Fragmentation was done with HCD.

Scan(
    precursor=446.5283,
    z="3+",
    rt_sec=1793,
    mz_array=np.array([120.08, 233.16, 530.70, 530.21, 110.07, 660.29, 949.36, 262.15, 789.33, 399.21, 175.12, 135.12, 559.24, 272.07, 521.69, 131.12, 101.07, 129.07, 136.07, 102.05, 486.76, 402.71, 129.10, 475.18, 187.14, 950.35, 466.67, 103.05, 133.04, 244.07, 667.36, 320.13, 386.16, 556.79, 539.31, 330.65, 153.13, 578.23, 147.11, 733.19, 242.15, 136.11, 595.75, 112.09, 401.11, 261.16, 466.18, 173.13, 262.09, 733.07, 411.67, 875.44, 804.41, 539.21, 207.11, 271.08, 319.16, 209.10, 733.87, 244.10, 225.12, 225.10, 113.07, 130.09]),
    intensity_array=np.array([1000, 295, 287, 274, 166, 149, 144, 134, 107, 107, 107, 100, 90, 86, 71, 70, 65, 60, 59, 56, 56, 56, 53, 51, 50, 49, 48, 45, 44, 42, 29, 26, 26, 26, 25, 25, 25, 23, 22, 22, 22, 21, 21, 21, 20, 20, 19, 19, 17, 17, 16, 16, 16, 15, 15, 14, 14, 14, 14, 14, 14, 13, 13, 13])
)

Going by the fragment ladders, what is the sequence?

The precursor has m/z 446.5283 and charge 3+, which gives a neutral mass of 1336.563 Da.

In the y series, reading runs from the C-terminus and begins at water plus a proton (19.018):
y1 175.12: +156.10 = R
y2 262.15: +87.03 = S
y3 399.21: +137.06 = H
y4 559.24: +160.03 = C(+57.02)
y5 660.29: +101.05 = T
y6 789.33: +129.04 = E
y7 949.36: +160.03 = C(+57.02)
Whole peptide (MH+) minus the last y ion: 388.21 = an unresolved gap

Sequence with mass gaps: <388.21>C(+57.02)ETC(+57.02)HSR.

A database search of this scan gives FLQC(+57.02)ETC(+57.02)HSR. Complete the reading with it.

FLQ accounts for the 388.21 gap (calc. 388.211).
Peptide mass: 1336.565 Da (calculated).

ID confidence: very strong, 99%
Ions assigned:
101.07 immonium Q
102.05 immonium E
110.07 immonium H
112.09 immonium R-NH3
120.08 immonium F
133.04 immonium C(cam)
175.12 y1
225.10 int(HS)
233.16 a2
242.15 int(LQ)
244.07 int(TC(+57.02)-H2O)
261.16 b2
262.09 int(TC(+57.02))
262.15 y2
330.65 y5^2+
386.16 y6-H2O^2+
399.21 y3
466.18 y7-H2O^2+
466.67 y7-NH3^2+
475.18 y7^2+
530.21 b8-NH3^2+
530.70 y8-NH3^2+
539.21 y8^2+
559.24 y4
595.75 y9^2+
660.29 y5
789.33 y6
949.36 y7